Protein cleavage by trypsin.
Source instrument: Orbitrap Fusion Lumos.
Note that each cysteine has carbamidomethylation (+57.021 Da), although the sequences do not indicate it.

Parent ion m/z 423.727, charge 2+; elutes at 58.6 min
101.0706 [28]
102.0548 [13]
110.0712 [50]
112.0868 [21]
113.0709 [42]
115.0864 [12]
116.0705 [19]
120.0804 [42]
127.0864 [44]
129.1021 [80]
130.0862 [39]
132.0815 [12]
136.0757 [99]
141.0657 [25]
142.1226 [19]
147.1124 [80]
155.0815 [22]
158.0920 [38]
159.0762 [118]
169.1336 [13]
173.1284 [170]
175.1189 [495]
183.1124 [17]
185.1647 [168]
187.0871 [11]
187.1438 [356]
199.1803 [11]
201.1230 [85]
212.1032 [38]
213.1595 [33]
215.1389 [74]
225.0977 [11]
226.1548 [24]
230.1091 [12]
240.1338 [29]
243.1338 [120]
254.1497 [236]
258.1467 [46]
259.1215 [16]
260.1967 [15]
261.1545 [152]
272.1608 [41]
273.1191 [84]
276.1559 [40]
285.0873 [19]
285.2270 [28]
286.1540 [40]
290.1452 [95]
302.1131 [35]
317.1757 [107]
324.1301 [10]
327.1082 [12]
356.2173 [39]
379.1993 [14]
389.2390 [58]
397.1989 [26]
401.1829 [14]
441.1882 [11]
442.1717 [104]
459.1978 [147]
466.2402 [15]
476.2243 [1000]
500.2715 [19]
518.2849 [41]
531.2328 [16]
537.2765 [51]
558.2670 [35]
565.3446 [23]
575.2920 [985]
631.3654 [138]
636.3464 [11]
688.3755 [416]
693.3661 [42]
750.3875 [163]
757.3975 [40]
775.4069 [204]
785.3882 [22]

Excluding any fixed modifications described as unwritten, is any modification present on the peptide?
No modifications to list.

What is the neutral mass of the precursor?
The expression (m/z − 1.00728) × 2 evaluates to 845.439 Da.

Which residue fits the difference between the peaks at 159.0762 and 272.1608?
Observed difference: 113.0846. Matching residue: leucine or isoleucine (L/I). Residue mass: 113.0841.

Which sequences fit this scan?
ASLVWDR
Confidence in the match: confident

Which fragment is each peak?
immonium R-NH3: 112.09
b2-H2O: 141.07
y1-NH3: 158.09
b2: 159.08
internal SL-CO: 173.13
y1: 175.12
internal SL-H2O: 183.11
internal LV-CO: 185.16
internal SL: 201.12
internal LV: 213.16
b3-H2O: 254.15
b3: 272.16
y2-NH3: 273.12
internal VW: 286.15
y2: 290.15
internal WD: 302.11
y6-H2O++: 379.20
internal VWD: 401.18
y3-NH3: 459.20
y3: 476.22
y4-NH3: 558.27
y4: 575.29
y5: 688.38
y6-H2O: 757.40
y6: 775.41

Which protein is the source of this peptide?
Citrate synthase (g.47392, A0A1B6ERI7, Cuerna arida), residues 456 to 462; it is shared, with other genes numbering 1.

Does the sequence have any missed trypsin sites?
None were missed.